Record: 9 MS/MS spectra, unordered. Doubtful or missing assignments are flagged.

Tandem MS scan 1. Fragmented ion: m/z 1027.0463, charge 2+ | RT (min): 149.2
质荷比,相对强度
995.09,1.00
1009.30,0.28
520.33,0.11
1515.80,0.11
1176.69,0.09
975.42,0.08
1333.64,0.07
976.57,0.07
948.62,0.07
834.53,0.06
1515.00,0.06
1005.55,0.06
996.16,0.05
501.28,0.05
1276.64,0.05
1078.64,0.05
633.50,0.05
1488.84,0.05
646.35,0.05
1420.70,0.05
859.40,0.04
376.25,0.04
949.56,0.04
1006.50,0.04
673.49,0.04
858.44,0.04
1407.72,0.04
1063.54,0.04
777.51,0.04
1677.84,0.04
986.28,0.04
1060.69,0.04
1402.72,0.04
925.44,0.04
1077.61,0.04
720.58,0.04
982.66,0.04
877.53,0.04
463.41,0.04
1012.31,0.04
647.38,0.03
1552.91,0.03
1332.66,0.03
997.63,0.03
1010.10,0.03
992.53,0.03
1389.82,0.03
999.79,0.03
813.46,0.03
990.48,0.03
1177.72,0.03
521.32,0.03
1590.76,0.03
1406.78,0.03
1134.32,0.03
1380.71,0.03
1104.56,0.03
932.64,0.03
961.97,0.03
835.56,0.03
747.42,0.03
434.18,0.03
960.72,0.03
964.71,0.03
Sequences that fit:
1) [TMT6plex]-GVDWFASAIGM[Oxidation]PAEK[TMT6plex] (probable, 90%)
Explained peaks: 376.25 y(1); 673.49 y(4); 1552.91 y(12); 501.28 b(3); 834.53 b(5); 992.53 b(7); 1063.54 b(8); 1176.69 b(9); 1380.71 b(11); 1677.84 b(14); 835.56 b(5) isotope; 1177.72 b(9) isotope

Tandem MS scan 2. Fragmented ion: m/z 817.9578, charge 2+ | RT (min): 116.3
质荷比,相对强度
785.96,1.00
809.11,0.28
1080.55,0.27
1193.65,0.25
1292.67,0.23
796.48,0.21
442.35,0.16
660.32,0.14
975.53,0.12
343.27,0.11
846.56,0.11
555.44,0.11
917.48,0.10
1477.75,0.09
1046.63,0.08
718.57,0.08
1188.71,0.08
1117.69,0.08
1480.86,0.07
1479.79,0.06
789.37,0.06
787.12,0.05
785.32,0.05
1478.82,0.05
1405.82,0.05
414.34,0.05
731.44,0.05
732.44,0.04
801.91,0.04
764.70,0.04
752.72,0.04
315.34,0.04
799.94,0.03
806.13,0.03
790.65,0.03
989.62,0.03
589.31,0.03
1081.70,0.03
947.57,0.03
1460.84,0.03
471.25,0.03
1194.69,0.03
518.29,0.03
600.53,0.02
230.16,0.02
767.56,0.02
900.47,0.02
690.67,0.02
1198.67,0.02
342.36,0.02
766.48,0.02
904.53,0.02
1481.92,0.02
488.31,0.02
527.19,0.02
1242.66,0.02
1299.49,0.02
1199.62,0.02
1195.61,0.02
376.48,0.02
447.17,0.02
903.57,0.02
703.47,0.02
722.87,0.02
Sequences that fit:
1) [TMT6plex]-LVLYQEAAATNGR (confident, 99%)
Explained peaks: 447.17 y(4); 518.29 y(5); 589.31 y(6); 660.32 y(7); 789.37 y(8); 917.48 y(9); 1080.55 y(10); 1193.65 y(11); 1292.67 y(12); 343.27 b(1); 442.35 b(2); 555.44 b(3); 718.57 b(4); 846.56 b(5); 975.53 b(6); 1046.63 b(7); 1117.69 b(8); 1188.71 b(9); 1460.84 b(12); 900.47 y(9)-NH3; 315.34 a(1); 414.34 a(2); 947.57 a(6); 809.11 precursor-H2O++; 1081.70 y(10) isotope; 1194.69 y(11) isotope

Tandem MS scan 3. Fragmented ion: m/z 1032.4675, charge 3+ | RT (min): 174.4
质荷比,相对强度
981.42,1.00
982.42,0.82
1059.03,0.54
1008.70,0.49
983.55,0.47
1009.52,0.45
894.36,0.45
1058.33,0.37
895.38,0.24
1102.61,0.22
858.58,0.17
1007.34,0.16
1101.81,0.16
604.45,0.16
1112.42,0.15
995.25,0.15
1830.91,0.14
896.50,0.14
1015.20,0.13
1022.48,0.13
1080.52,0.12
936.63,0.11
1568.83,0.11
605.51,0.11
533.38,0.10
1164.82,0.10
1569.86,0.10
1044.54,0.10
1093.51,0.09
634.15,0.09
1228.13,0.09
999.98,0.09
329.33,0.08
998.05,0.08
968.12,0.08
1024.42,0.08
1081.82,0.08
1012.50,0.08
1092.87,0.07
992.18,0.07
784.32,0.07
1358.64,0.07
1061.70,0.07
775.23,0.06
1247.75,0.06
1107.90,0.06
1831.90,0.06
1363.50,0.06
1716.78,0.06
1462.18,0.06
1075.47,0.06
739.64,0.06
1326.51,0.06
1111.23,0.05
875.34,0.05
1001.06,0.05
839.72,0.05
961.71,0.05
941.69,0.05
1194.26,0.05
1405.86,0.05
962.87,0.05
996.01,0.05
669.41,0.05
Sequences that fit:
1) [TMT6plex]-VGFAPSSWIDDYFDWVSPQSSC[Carbamidomethyl]C[Carbamidomethyl]R (probable, 90%)
Explained peaks: 669.41 y(5); 894.36 y(7); 981.42 y(8); 1080.52 y(9); 634.15 y(10)++; 961.71 y(15)++; 1111.23 y(17)++; 329.33 b(1); 533.38 b(3); 604.45 b(4); 1061.70 b(8); 784.32 b(12)++; 1008.70 b(15)++; 1058.33 b(16)++; 1101.81 b(17)++; 1363.50 y(11)-H2O; 1044.54 b(8)-NH3; 895.38 y(7) isotope

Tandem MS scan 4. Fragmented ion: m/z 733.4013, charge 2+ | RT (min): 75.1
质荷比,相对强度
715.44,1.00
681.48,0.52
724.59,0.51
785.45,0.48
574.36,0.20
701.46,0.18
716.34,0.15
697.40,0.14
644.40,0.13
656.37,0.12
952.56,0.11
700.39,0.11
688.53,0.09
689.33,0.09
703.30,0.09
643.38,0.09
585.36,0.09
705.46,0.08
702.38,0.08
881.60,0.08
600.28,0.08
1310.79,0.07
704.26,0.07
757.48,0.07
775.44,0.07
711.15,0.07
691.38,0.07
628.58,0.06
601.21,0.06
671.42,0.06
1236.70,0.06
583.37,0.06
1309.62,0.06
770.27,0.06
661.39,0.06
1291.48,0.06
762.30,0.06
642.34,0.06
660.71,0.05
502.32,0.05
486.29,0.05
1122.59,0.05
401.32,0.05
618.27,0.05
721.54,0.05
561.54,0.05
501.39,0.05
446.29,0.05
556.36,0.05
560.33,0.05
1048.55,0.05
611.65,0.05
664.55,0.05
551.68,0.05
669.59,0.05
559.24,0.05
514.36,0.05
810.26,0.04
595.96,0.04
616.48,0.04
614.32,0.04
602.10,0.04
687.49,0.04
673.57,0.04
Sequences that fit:
1) [TMT6plex]-NGLAAEPGPTGPR (confident, 99%)
Explained peaks: 681.48 y(7); 881.60 y(9); 952.56 y(10); 1122.59 y(12); 401.32 b(2); 514.36 b(3); 585.36 b(4); 656.37 b(5); 785.45 b(6); 1048.55 y(11)-NH3; 486.29 a(3); 757.48 a(6); 724.59 precursor-H2O++

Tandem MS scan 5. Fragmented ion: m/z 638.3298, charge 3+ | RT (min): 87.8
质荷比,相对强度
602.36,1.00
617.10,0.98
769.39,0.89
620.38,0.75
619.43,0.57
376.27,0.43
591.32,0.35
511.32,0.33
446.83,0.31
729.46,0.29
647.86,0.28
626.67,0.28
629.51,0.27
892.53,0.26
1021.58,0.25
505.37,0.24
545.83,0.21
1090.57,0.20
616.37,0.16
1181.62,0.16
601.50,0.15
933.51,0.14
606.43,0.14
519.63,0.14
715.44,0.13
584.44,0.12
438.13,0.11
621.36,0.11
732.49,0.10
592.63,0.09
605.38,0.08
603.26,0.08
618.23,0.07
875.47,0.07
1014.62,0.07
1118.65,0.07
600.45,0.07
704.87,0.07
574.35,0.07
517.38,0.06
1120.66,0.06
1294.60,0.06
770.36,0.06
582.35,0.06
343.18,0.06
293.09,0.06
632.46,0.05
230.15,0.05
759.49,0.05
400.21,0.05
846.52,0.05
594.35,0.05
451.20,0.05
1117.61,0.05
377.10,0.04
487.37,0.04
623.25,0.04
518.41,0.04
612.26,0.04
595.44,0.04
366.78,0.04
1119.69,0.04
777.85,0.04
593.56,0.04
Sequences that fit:
1) [TMT6plex]-SSPVEYEC[Carbamidomethyl]INEK[TMT6plex] (confident, 99%)
Explained peaks: 505.37 y(2); 619.43 y(3); 732.49 y(4); 366.78 y(4)++; 592.63 y(7)++; 600.45 b(4); 729.46 b(5); 446.83 b(6)++; 1181.62 b(8); 591.32 b(8)++; 1294.60 b(9); 647.86 b(9)++; 704.87 b(10)++; 769.39 b(11)++; 487.37 y(2)-H2O; 601.50 y(3)-H2O; 602.36 y(3)-NH3; 715.44 y(4)-NH3; 875.47 y(5)-NH3; 376.27 y(1) or a(2); 511.32 y(6)++ or b(7)++; 892.53 y(5) or b(6); 1021.58 y(6) or b(7); 603.26 y(3)-NH3 isotope

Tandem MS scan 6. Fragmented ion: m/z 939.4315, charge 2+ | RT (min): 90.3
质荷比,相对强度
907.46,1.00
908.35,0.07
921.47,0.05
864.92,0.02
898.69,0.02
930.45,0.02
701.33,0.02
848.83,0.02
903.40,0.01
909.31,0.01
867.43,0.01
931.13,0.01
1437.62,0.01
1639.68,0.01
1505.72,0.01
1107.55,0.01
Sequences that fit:
1) [TMT6plex]-FSC[Carbamidomethyl]M[Oxidation]C[Carbamidomethyl]PQGYEVVR (probable, 90%)
Explained peaks: none made

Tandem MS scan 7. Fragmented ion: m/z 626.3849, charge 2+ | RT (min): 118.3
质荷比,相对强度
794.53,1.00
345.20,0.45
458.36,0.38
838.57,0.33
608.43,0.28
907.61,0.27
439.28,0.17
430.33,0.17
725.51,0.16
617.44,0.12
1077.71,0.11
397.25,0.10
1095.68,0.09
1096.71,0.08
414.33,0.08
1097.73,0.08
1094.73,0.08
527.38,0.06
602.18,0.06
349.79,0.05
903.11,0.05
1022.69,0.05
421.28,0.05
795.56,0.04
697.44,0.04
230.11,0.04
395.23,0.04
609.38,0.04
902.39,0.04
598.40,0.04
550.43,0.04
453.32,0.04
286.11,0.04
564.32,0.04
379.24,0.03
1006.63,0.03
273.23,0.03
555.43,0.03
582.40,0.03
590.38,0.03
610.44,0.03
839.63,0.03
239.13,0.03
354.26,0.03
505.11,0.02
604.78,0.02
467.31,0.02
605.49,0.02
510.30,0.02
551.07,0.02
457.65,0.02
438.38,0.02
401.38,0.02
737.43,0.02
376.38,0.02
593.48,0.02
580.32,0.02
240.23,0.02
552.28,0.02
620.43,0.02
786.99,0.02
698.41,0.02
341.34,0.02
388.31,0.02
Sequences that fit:
1) [TMT6plex]-DIPAVLPAAR (confident, 99%)
Explained peaks: 414.33 y(4); 697.44 y(7); 794.53 y(8); 907.61 y(9); 345.20 b(1); 458.36 b(2); 555.43 b(3); 725.51 b(5); 838.57 b(6); 1006.63 b(8); 1077.71 b(9); 397.25 y(4)-NH3; 510.30 y(5)-NH3; 608.43 b(4)-H2O; 430.33 a(2); 598.40 a(4); 617.44 precursor-H2O++; 698.41 y(7) isotope; 795.56 y(8) isotope; 839.63 b(6) isotope

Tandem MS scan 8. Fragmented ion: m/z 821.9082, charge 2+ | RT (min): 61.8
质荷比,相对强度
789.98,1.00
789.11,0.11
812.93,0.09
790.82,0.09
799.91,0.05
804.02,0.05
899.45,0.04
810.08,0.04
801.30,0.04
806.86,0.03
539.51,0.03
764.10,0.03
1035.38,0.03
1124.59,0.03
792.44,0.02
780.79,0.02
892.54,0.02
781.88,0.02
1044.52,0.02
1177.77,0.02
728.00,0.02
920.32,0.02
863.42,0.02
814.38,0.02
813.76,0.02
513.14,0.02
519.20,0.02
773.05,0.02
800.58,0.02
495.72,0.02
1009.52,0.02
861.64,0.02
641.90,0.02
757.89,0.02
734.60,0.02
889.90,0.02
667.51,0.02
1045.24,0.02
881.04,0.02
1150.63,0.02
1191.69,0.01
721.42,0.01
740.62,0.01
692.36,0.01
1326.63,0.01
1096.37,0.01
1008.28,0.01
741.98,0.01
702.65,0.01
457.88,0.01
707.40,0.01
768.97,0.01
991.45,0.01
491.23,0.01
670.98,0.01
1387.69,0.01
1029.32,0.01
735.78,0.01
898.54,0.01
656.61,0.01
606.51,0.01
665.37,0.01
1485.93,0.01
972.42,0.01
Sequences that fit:
1) [TMT6plex]-SAMTSGVQSVM[Oxidation]GSR (probable, 90%)
Explained peaks: 1124.59 y(11); 863.42 b(7); 1177.77 b(10); 812.93 precursor-H2O++

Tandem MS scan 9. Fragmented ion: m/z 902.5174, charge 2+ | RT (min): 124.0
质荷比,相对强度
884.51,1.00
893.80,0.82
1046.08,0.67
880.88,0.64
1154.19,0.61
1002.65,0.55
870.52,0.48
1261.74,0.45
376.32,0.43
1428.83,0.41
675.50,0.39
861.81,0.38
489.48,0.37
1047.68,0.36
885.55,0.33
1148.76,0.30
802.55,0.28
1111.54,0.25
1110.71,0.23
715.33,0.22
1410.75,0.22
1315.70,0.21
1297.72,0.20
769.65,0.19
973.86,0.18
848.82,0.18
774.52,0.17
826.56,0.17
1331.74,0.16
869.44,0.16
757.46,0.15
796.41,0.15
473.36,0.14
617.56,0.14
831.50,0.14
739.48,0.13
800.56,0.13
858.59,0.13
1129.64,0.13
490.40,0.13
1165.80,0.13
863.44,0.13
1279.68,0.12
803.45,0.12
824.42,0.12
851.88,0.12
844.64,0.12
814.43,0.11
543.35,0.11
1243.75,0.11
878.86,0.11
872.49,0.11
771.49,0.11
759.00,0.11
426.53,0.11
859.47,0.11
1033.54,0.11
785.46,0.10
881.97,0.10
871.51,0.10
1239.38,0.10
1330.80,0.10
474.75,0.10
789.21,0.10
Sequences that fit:
1) [TMT6plex]-EALLAGM[Oxidation]VDSVPK[TMT6plex] (possible, 45%)
Explained peaks: 376.32 y(1); 473.36 y(2); 774.52 y(5); 1148.76 y(9); 1261.74 y(10); 543.35 b(3); 1331.74 b(11); 1428.83 b(12); 757.46 y(5)-NH3; 1243.75 y(10)-H2O; 1410.75 b(12)-H2O; 893.80 precursor-H2O++

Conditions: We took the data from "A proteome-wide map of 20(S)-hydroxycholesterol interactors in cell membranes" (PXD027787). Organism: Mus musculus. A biotinylated, photoreactive chemoproteomics probe mimicking the osteogenic oxysterol 20(S)-hydroxycholesterol was used to map its protein interactors in membranes of living mouse fibroblasts. Probe pulldowns with competition by 20(S)-hydroxycholesterol and related sterols were quantified by TMT multiplexing or label-free analysis. The sample: strain: NIH3T3; material: cell lysate; extract: biotinylated 20(S)-hydroxycholesterol probe pulldown; method: TMT6plex labelling, real-time search. The digestion used trypsin. Fragmentation technique: CID. Fragment masses are of low resolution, good to about 0.5 m/z.